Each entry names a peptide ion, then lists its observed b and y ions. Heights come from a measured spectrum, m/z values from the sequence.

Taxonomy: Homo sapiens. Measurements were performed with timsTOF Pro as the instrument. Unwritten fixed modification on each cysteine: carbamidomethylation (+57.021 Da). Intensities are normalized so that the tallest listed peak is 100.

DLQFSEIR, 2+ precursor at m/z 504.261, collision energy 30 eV
229.118 42 b2
288.203 53 y2
417.246 32 y3
504.278 64 y4
651.346 93 y5
779.405 100 y6

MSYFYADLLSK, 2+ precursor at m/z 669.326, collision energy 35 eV
575.340 100 y5
646.377 59 y6
809.440 55 y7
956.509 86 y8
1119.572 59 y9

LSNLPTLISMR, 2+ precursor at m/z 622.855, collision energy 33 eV
315.166 59 b3
393.191 44 y3
428.250 38 b4
619.360 47 y5
626.351 36 b6
720.407 30 y6
739.435 37 b7
817.460 100 y7
930.544 29 y8
1044.587 37 y9
1131.619 16 y10

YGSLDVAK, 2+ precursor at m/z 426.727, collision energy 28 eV
218.150 100 y2
317.218 94 y3
432.245 42 y4
545.329 43 y5
632.361 57 y6
689.383 82 y7

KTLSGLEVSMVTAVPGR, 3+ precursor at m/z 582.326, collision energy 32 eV
232.140 58 y2
329.193 51 y3
428.262 37 y4
430.266 34 b4
459.247 49 y9(2+)
499.299 100 y5
573.315 41 b11(2+)
600.346 74 y6
600.372 26 b6
658.356 19 y13(2+)
699.415 24 y7
729.414 39 b7
828.483 46 b8
830.455 39 y8
915.515 28 b9
917.487 36 y9
1016.556 16 y10
1046.555 19 b10
1145.623 37 b11
1246.671 5 b12

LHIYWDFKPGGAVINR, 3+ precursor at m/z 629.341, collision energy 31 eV
364.234 81 b3
392.227 60 y8(2+)
629.373 25 y6
680.362 49 y12(2+)
686.394 40 y7
713.377 41 b5
783.447 51 y8
818.436 100 y14(2+)
828.404 58 b6
856.451 43 b15(2+)
975.472 38 b7
1173.637 44 y11

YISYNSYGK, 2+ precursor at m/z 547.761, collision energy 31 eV
367.198 13 y3
454.230 9 y4
568.273 6 y5
728.325 2 b6
731.336 5 y6
818.368 100 y7
931.452 14 y8

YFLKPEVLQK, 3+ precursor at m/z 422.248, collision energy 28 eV
311.139 81 b2
357.213 63 y6(2+)
388.255 59 y3
439.245 57 b7(2+)
487.324 34 y4
616.366 40 y5
713.419 60 y6
778.413 100 b6
841.514 49 y7